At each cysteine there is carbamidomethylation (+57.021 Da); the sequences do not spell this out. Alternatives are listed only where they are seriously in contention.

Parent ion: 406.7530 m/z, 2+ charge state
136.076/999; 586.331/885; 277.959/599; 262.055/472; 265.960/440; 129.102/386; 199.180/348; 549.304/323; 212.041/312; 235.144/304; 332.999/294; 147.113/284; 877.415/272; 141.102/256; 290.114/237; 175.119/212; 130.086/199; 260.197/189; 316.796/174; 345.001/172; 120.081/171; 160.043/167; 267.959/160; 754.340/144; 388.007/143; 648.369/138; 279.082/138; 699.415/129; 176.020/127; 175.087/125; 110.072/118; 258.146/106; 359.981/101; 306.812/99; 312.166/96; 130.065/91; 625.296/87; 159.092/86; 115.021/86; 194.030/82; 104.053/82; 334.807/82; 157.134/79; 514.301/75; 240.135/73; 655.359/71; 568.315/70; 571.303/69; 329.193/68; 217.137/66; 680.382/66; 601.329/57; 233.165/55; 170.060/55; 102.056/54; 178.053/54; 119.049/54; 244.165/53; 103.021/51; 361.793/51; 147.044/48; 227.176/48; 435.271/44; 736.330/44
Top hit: IIGSLPGR
Estimated probability: 45%
Runners-up: ILGSLPGR [45%]
Leucine and isoleucine cannot be told apart here.
Observed mass: 811.491 Da
Fragment ions, assuming the first: y6 at 586.331, a2 at 199.180, y1 at 175.119, y7 at 699.415, y3-NH3 at 312.166, y6-H2O at 568.315, y3 at 329.193, b2 at 227.176

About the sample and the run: The proteins were cleaved with trypsin. Fragments with a clear isotope pattern were recalculated as singly charged ions.